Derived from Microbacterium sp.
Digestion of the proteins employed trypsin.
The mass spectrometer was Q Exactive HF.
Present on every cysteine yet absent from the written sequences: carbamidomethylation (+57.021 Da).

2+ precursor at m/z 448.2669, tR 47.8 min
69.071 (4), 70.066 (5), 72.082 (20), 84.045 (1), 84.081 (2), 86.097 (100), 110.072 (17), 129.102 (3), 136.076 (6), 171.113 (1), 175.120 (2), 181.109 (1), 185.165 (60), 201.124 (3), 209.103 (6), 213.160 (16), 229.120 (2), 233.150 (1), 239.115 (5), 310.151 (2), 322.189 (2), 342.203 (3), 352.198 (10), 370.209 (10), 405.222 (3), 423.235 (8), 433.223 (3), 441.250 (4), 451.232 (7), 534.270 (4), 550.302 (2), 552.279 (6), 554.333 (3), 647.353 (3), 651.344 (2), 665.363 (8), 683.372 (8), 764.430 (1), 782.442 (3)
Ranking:
  IVELAHTI (prob. 0.99)
Modifications: none
Chemical formula: C41H70N10O12
Monoisotopic mass: 894.5175 Da
Mass error: +2.0 ppm
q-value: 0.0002
Protein: Uroporphyrinogen decarboxylase (hemE, A0ACD4B4V2)
Position in protein: 333-340
Observed mass: 894.519 Da
Fragment matches: Imm-V at 72.082; Imm-E-H2O at 84.045; Imm-L/I at 86.097; Imm-H at 110.072; int. AH-CO at 181.109; a2 at 185.165; int. VE-CO at 201.124; int. AH at 209.103; b2 at 213.160; int. VE at 229.120; y2 at 233.150; int. HT at 239.115; int. AHT at 310.151; int. LAH at 322.189; b3 at 342.203; y3-H2O at 352.198; y3 at 370.209; y4-H2O at 423.235; y4 at 441.250; int. ELAH at 451.232; y5 at 554.333; y6-H2O at 665.363; y6 at 683.372; b7 at 764.430; y7 at 782.442